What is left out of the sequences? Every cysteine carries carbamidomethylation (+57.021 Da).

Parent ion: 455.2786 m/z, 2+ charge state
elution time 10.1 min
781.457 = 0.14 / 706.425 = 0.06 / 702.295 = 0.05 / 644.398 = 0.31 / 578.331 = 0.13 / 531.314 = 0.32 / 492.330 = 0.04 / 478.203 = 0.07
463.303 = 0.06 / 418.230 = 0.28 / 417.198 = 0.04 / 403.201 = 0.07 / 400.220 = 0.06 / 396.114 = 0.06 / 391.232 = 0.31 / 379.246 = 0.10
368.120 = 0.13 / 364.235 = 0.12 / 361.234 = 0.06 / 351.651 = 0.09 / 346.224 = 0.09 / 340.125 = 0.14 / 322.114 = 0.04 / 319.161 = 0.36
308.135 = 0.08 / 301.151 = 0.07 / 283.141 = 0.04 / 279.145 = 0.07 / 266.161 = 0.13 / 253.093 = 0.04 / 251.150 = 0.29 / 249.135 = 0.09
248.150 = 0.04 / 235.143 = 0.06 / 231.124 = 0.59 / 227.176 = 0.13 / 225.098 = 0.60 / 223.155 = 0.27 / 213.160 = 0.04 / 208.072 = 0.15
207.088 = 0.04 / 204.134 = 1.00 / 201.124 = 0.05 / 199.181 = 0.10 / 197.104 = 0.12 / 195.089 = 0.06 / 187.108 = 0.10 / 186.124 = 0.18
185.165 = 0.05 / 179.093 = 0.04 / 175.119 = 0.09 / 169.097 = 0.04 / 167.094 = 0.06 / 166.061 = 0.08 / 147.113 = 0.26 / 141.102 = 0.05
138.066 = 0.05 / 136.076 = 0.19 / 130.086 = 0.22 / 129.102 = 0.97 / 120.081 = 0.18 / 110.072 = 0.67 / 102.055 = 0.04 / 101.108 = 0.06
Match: KHIIVDGK (confidence 0.99)
Modifications: none
Elemental formula: C41H72N12O11
Mass error: -1.9 ppm
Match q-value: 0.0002
Protein match: Glyceraldehyde-3-phosphate dehydrogenase 3 (TDH3, P00359)
Measured neutral mass: 908.543 Da
Peptide ends: one end was not made by the enzyme
Stretches of unproven order: none
Peak labels:
a1	101.11
imm H	110.07
y1-18	129.10
y1-17	130.09
y1	147.11
int IV-28	185.17
y2-18	186.12
y2-17	187.11
int II-28	199.18
y2	204.13
int IV	213.16
int HI-28	223.16
int II	227.18
b2-18	248.15
b2-17	249.14
int HI	251.15
b2	266.16
y3-18	301.15
y3	319.16
b3-18	361.23
int HII	364.24
b3	379.25
y7^2	391.23
y4-18	400.22
y4	418.23
int HIIV	463.30
b4	492.33
y5	531.31
y6	644.40
b6	706.43
y7	781.46

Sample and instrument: The biological source of the sample is Saccharomyces cerevisiae. Recorded for this sample: material: affinity-purified protein complexes from cell lysate; medium: YPD rich medium; time: grown to OD600 1.0; extract: anti-FLAG or IgG bead affinity purification, on-bead trypsin digest. Protease used: trypsin. Spectra from Q Exactive HF, fragmentation method HCD.